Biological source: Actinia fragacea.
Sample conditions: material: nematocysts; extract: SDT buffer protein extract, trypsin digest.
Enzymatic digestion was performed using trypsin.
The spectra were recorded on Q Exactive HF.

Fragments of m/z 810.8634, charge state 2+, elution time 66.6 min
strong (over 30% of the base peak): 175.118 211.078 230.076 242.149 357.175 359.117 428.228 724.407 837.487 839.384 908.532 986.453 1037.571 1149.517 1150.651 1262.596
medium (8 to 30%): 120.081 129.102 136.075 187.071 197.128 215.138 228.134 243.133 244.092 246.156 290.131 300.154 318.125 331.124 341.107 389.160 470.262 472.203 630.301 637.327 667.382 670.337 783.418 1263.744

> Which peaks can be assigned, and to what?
{"175.118": "y1 +R", "637.327": "y5", "839.384": "y7 +SD", "986.453": "y8 +F", "1149.517": "y9 +Y", "1262.596": "y10 +L", "230.076": "b3 +DGG", "359.117": "b4 +E", "472.203": "b5 +L", "341.107": "b4-H2O", "331.124": "a4", "244.092": "GGE internal", "300.154": "GEL internal", "357.175": "GGEL internal", "120.081": "imm F", "136.075": "imm Y"}

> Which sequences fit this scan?
DGGELYFSDIYADR [near certain]

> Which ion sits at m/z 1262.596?
The signal at m/z 1262.596 is annotated y10: the last 10 residues (LYFSDIYADR), charge 1+.